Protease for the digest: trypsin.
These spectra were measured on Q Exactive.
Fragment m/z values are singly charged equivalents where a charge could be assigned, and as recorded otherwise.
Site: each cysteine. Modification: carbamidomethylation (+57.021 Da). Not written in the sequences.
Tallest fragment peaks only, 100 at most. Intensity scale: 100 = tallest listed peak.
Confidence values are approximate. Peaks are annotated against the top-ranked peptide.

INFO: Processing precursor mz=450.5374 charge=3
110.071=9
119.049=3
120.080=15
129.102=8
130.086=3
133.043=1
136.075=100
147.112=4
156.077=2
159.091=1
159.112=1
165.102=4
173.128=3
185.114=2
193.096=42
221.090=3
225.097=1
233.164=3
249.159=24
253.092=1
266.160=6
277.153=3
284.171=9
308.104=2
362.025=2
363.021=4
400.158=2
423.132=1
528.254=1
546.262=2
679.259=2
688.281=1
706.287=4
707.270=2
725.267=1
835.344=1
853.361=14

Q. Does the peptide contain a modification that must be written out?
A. No, there is none to report.

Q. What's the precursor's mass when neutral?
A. From (m/z − 1.00728) × 3 we get 1348.590 Da.

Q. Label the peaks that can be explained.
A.
| m/z | ion |
|---|---|
| 147.112 | y1 +K |
| 284.171 | y2 +H |
| 546.262 | y4 +FD |
| 706.287 | y5 +C |
| 853.361 | y6 +F |
| 221.090 | b2 +GY |
| 129.102 | y1-H2O |
| 130.086 | y1-NH3 |
| 266.160 | y2-H2O |
| 528.254 | y4-H2O |
| 688.281 | y5-H2O |
| 835.344 | y6-H2O |
| 193.096 | a2 |
| 225.097 | int DH-CO |
| 249.159 | int YI-CO |
| 253.092 | int DH |
| 277.153 | int YI |
| 308.104 | int FC |
| 400.158 | int FDH |
| 423.132 | int CFD |
| 110.071 | immonium H |
| 120.080 | immonium F |
| 133.043 | immonium C(cam) |
| 136.075 | immonium Y |

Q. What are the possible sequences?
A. GYYIFCFDHK, probability 0.99

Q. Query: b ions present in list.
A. b2.